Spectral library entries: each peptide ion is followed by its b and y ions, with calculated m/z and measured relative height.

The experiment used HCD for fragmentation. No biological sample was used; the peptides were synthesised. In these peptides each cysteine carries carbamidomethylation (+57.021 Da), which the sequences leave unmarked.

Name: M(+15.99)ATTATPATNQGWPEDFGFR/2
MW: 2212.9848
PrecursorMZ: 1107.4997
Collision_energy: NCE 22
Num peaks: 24
219.080 8 b2
320.127 4 b3
379.209 8 y3
492.212 17 b5
526.277 8 y4
593.260 46 b6
641.304 8 y5
761.350 4 b8
811.373 12 y14++
861.897 12 y15++
862.398 8 b9
867.400 96 y7
947.940 4 y17++
998.463 12 y18++
1053.479 8 y8
1104.499 8 b11
1110.500 21 y9
1238.559 4 y10
1347.600 38 b13
1352.602 12 y11
1453.650 8 y12
1621.739 100 y14
1722.787 25 y15
1793.824 8 y16

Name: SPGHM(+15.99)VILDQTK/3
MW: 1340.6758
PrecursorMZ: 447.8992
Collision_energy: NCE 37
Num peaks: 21
147.113 28 y1
185.092 14 b2
190.090 3 b4++
248.160 56 y2
263.608 14 b5++
302.669 1 y5++
313.142 6 b6++
369.684 2 b7++
376.219 26 y3
379.172 19 b4
491.246 69 y4
526.208 27 b5
550.792 4 y9++
598.292 3 b11++
604.330 100 y5
625.276 29 b6
627.829 1 y11++
717.414 23 y6
738.360 4 b7
816.483 10 y7
963.518 3 y8

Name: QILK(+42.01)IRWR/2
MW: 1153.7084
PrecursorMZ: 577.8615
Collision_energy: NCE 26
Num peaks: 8
175.119 100 y1
242.150 51 b2
361.198 47 y2
457.290 23 y6++
513.832 19 y7++
630.383 16 y4
913.573 19 y6
980.604 53 b7